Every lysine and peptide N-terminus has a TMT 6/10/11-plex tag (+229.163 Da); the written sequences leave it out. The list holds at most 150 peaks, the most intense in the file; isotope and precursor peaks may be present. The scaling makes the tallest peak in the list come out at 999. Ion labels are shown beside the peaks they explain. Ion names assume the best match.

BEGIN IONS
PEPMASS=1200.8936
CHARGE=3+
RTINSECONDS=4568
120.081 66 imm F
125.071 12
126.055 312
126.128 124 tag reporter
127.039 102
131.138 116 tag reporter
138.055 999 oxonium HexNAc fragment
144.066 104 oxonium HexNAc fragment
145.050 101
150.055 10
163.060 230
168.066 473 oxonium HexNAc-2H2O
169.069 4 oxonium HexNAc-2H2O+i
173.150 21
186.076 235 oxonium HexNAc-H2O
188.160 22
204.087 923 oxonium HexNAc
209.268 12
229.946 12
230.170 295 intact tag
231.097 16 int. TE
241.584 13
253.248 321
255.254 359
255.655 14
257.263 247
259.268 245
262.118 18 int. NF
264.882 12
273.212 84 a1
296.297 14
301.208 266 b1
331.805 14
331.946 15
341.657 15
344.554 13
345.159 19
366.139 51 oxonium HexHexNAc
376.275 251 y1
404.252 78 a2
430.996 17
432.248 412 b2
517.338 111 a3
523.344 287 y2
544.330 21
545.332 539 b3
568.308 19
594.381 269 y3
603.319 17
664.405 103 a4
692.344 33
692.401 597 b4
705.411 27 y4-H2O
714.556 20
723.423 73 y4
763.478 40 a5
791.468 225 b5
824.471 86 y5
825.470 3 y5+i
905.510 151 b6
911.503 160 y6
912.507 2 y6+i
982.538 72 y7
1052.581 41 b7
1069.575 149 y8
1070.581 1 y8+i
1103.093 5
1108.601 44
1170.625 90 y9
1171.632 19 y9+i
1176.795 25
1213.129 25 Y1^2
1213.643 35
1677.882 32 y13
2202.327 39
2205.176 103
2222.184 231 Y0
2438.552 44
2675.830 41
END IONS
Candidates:
  AMLFVN[+1378.4757]FTSASTEAFK (prob. 90%)
Modified residues: an N-glycan of composition HexNAc2Hex6 on N6
Theoretical neutral mass: 3599.6616 Da
Precursor mass error: -0.7 ppm
Matched intensity: 75%
Cleavages seen: 15 of 15
Taxon: Pisum sativum
Precursor neutral mass: 3599.659 Da
Order not fixed by the main ion series: none

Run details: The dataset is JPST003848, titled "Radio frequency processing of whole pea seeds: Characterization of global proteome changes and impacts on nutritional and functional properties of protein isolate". The sample was prepared from Lathyrus oleraceus subsp. oleraceus. Recorded for this sample: material: seed protein isolate. The digestion used trypsin. The mass spectrometer was Q Exactive.